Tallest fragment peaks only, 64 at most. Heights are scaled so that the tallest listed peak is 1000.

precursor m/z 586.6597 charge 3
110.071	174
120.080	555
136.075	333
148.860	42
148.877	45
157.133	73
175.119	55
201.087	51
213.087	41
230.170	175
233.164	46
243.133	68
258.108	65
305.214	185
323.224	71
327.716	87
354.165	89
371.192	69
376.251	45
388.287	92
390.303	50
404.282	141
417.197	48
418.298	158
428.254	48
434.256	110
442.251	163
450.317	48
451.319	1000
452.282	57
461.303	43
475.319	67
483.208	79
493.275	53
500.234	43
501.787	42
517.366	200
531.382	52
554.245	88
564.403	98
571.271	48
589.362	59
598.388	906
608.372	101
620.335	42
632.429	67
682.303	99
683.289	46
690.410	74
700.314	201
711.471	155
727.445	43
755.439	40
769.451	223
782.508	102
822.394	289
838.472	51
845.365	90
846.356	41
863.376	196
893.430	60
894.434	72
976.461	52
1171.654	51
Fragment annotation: y1 451.319; y2 598.388; y3 711.471; y4 782.508; b2 258.108; b3 371.192; b4 500.234; b5 571.271; b6 700.314; b7 863.376; b8 976.461; b3-NH3 354.165; b4-NH3 483.208; b5-NH3 554.245; b6-H2O 682.303; b6-NH3 683.289; b7-H2O 845.365; b7-NH3 846.356; internal EA 201.087; internal EL 243.133; F immonium 120.080; Y immonium 136.075; intact tag 305.214
ID: QELEAEYLAIFK(tmtpro)
P(correct): 99%
Elemental formula: C76[13C]7H129N15[15N]2O24; Calculated monoisotopic mass: 1756.9572 Da; Share of listed intensity explained: 57%; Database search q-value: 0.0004; Precursor neutral mass: 1756.957 Da; Residues whose order the peaks leave open: Q1-E2

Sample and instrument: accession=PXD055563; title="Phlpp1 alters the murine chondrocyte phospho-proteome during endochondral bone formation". In terms of species, the sample is from Mus musculus. Sample conditions: material: chondrocytes; extract: total protein (unenriched); fraction: 10. Protease: trypsin. Instrument: Orbitrap Fusion Lumos.